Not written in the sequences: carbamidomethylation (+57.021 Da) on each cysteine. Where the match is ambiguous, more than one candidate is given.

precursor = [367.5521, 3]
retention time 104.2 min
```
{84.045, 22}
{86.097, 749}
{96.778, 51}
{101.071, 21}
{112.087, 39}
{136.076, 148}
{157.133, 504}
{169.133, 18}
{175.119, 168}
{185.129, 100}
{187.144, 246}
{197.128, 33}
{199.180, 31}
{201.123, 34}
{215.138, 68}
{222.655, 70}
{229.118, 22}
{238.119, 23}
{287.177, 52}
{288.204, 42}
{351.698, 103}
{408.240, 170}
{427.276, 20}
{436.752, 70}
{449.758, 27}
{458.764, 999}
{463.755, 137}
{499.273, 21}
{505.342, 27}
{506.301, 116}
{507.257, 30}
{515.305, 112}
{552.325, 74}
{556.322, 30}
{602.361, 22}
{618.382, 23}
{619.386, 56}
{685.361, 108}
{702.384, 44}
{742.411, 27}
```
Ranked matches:
1. ALTIEELRR (confident, 99%)
Mods: none; Calculated monoisotopic mass: 1099.6350 Da; Matched intensity: 81%
Explained peaks: 84.045 [Imm-E-H2O] | 86.097 [Imm-L/I] | 112.087 [Imm-R-NH3] | 157.133 [a2] | 175.119 [y1] | 185.129 [b2] | 187.144 [LT-CO internal] | 197.128 [LT-H2O internal] | 215.138 [LT internal] | 222.655 [y3++] | 287.177 [y4++] | 351.698 [y5++] | 408.240 [y6++] | 427.276 [y3-NH3] | 449.758 [y7-H2O++] | 458.764 [y7++] | 506.301 [y8-H2O++] | 515.305 [y8++] | 556.322 [y4-NH3] | 685.361 [y5-NH3] | 702.384 [y5]

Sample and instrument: The digest was prepared with trypsin. How were the spectra acquired? On Q Exactive, using HCD.